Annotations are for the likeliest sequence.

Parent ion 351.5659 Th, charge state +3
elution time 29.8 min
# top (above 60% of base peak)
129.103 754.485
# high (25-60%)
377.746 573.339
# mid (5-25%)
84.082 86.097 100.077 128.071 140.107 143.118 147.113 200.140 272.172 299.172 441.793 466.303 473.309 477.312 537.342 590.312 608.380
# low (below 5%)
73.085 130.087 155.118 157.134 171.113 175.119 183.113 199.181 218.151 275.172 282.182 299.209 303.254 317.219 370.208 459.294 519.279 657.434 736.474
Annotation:
  84.082 imm K-NH3
  129.103 y1-H2O
  130.087 y1-NH3
  143.118 a2
  147.113 y1
  171.113 b2
  200.140 y2-H2O
  218.151 y2
  282.182 b3-NH3
  299.209 b3
  377.746 y6 2+
  441.793 y7 2+
  466.303 internal-PK(+56.03)K(+56.03)
  473.309 y4
  477.312 y8 2+
  537.342 internal-PK(+56.03)K(+56.03)A
  608.380 internal-PK(+56.03)K(+56.03)AA
  657.434 y5
  754.485 y6
Candidates: {"VAKPK(+56.03)K(+56.03)AAK": 0.90}
Mods: propionylation on K5 and propionylation on K6; Elemental formula: C49H89N13O12; Precursor mass error: +0.5 ppm; Bonds covered: 7 of 8; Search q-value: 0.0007; Protein's organism: Homo sapiens; Precursor neutral mass: 1051.676 Da; Order taken from the database: K6-A7

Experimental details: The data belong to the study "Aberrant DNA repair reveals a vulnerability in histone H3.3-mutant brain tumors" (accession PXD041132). The biological material was derived from Homo sapiens. Recorded for this sample: strain: U2OS; material: cells (histone gel bands from total extract). The digestion used trypsin. Spectra from Q Exactive HF, fragmentation method HCD.